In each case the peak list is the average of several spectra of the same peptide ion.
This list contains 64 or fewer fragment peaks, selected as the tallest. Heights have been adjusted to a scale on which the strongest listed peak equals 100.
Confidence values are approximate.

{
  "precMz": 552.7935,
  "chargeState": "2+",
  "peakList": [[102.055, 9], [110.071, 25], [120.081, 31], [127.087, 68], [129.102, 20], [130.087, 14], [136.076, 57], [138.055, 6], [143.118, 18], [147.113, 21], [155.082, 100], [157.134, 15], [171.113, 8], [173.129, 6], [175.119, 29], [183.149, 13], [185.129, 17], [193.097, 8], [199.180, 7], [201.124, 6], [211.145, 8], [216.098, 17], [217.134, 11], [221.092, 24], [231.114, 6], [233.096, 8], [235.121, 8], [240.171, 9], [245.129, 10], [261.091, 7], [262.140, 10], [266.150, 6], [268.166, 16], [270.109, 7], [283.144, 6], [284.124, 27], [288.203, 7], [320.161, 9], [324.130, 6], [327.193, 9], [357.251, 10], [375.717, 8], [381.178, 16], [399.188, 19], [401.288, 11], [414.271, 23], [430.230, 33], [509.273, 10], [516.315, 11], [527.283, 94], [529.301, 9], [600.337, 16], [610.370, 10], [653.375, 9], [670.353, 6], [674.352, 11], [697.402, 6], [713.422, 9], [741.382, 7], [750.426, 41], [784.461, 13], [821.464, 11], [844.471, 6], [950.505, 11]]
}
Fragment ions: 175.119 (y1); 288.203 (y2); 401.288 (y3); 516.315 (y4); 653.375 (y5); 327.193 (y5^2); 750.426 (y6); 375.717 (y6^2); 821.464 (y7); 950.505 (y8); 155.082 (b2); 284.124 (b3); 127.087 (a2); 102.055 (immonium E); 110.071 (immonium H)
Interpretation: GPEAPHDILR - confident
Elemental formula: C48H77N15O15
Theoretical neutral mass: 1103.5724 Da
Protein match: DNA-directed RNA polymerase subunit beta' (rpoC, P0A8T7)
Protein positions: 1213-1222
Species: Escherichia coli

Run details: Species of origin: Escherichia coli. Dissociation method: HCD.